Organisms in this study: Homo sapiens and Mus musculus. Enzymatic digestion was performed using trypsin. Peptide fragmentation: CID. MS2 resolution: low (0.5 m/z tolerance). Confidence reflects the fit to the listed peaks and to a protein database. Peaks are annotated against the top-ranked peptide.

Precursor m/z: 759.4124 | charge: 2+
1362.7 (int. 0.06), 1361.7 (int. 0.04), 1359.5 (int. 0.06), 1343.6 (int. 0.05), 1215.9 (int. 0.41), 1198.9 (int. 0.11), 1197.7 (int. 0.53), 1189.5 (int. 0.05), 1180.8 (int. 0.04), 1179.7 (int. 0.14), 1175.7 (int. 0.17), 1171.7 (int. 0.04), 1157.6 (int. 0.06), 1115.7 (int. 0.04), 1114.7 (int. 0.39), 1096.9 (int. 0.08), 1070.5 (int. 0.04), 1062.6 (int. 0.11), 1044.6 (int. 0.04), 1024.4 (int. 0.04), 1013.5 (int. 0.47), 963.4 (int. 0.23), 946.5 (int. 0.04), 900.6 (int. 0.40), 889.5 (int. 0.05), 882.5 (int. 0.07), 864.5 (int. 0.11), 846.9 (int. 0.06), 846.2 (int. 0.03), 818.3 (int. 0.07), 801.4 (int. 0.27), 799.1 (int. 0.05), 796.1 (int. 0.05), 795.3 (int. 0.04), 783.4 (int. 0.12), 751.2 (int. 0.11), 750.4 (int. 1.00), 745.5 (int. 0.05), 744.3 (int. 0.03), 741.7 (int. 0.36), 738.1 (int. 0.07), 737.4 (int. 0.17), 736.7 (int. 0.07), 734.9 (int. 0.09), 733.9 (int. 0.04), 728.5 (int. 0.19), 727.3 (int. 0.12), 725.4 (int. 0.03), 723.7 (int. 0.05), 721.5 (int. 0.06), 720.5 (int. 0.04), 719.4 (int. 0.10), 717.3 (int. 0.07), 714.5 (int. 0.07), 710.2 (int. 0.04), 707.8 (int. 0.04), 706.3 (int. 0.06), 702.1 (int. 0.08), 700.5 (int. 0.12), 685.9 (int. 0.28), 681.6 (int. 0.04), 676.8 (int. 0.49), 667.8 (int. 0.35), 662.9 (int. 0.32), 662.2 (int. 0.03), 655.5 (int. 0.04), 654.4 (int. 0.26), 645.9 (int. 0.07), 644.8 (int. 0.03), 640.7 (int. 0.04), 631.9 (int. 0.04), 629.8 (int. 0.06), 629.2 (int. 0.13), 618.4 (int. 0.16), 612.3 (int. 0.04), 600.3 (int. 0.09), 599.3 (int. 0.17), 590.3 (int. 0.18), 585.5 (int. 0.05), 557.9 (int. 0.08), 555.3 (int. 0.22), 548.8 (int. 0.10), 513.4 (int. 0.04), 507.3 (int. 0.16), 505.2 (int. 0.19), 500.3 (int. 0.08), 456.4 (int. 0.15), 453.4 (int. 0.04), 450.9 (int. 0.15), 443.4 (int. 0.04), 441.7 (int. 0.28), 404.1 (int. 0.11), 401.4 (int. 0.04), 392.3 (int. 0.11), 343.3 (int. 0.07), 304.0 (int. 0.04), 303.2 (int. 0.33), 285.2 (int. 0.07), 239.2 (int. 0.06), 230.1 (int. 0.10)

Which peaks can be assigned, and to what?
y2 = 303.2 | y3 = 404.1 | y4 = 505.2 | y5 = 618.4 | y8 = 889.5 | b2 = 443.4 | b3 = 500.3 | b5 = 700.5 | b6 = 801.4 | b7 = 900.6 | b8 = 1013.5 | b9 = 1114.7 | b10 = 1215.9 | y2-H2O = 285.2 | y11-H2O = 1171.7 | b6-H2O = 783.4 | b7-H2O = 882.5 | b10-H2O = 1197.7 | parent-H2O++ = 750.4 | b9 iso1 = 1115.7 | b10-H2O iso1 = 1198.9

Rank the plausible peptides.
[+229.1629]-VNGEATVLTTHF
Certainty: 99%

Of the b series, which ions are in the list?
b2, b3, b5, b6, b7, b8, b9 and b10.

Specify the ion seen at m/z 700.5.
m/z 700.5 is labelled b5, which refers to the first 5 residues (VNGEA), charge 1+.

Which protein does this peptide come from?
Cyclin-D1-binding protein 1 (Ccndbp1, Q3TVC7, Mus musculus), residues 60 to 71.

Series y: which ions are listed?
y2, y3, y4, y5 and y8.